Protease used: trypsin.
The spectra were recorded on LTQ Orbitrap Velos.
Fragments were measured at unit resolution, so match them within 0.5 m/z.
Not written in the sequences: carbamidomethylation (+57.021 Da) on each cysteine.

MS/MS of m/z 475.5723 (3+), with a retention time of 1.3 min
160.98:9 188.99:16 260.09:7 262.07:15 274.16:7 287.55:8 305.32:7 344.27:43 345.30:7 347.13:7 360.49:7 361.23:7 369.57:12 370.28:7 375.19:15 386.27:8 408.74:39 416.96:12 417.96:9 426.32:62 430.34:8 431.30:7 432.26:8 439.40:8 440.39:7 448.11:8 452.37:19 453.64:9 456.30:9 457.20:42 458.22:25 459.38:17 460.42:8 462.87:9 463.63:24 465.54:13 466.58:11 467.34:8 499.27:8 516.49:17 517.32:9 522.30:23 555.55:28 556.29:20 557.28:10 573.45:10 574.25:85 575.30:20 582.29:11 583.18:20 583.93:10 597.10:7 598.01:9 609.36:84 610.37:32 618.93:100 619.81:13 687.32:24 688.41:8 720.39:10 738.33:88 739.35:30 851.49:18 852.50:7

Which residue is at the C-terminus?
Residue: lysine (K).

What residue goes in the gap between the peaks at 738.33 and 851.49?
The peaks are 113.16 apart, matching leucine or isoleucine (L/I) with residue mass 113.08.

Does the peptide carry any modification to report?
No, nothing to report.

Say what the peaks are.
262.07 [y2 +DK] | 375.19 [y3 +L] | 522.30 [y4 +F] | 609.36 [y5 +S] | 305.32 [y5++] | 738.33 [y6 +E] | 851.49 [y7 +I] | 426.32 [y7++] | 583.18 [y11++] | 618.93 [y12++ +A] | 188.99 [b2 +GM] | 260.09 [b3 +A] | 347.13 [b4 +S] | 574.25 [b7 +GAV] | 287.55 [b7++] | 687.32 [b8 +I] | 344.27 [b8++] | 408.74 [b9++ +E] | 452.37 [b10++ +S] | 582.29 [b12++ +FL] | 457.20 [b6-H2O] | 573.45 [b12-H2O++] | 160.98 [a2] | 575.30 [b7 13C] | 610.37 [y5 13C] | 688.41 [b8 13C] | 739.35 [y6 13C] | 852.50 [y7 13C]

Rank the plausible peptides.
GMASGAVIESFLDK 99%

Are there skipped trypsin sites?
None were missed.

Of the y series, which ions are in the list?
y2, y3, y4, y5, y6, y7, y11 and y12.